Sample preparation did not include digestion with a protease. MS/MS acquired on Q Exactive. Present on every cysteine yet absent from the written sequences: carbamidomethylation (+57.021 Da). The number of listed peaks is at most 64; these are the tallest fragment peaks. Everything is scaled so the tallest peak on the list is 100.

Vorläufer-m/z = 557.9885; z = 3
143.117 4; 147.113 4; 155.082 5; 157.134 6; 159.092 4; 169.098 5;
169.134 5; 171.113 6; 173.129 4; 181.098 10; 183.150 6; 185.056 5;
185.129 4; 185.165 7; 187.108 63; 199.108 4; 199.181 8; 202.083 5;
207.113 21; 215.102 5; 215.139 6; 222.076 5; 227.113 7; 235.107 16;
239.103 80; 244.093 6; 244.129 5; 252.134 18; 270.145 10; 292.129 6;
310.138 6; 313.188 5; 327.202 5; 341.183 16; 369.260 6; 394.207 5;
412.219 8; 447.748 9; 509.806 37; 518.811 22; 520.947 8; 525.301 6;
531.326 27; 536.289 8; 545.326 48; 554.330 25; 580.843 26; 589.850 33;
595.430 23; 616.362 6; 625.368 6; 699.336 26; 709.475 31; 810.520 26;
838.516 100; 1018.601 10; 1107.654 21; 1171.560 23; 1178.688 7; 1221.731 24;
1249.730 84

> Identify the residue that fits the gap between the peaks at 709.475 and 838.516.
Spacing 129.041 -> glutamate (E), residue mass 129.043.

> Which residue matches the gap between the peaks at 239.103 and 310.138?
A difference of 71.035 is observed; it matches alanine (A), residue mass 71.037.

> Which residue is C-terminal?
G = glycine.

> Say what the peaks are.
157.134  int(AI-CO)
171.113  int(PT-CO)
181.098  int(PT-H2O)
185.129  int(AI)
185.165  a2
199.108  int(PT)
207.113  int(AY-CO)
235.107  int(AY)
239.103  y2
244.093  int(NE)
244.129  int(TAA)
252.134  int(PTA-H2O)
270.145  int(PTA)
292.129  y3-H2O
310.138  y3
327.202  int(AAAI)
341.183  int(PTAA)
369.260  b3
412.219  int(PTAAA)
509.806  b9-H2O^2
518.811  b9^2
525.301  int(PTAAAI)
545.326  b10-H2O^2
554.330  b10^2
580.843  b11-H2O^2
589.850  b11^2
595.430  b5
616.362  b12-H2O^2
625.368  b12^2
709.475  b6
810.520  a7
838.516  b7
1018.601  b9-H2O
1107.654  b10
1178.688  b11
1221.731  a12
1249.730  b12

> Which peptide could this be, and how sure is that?
VLRIINEPTAAAIAYG - 99%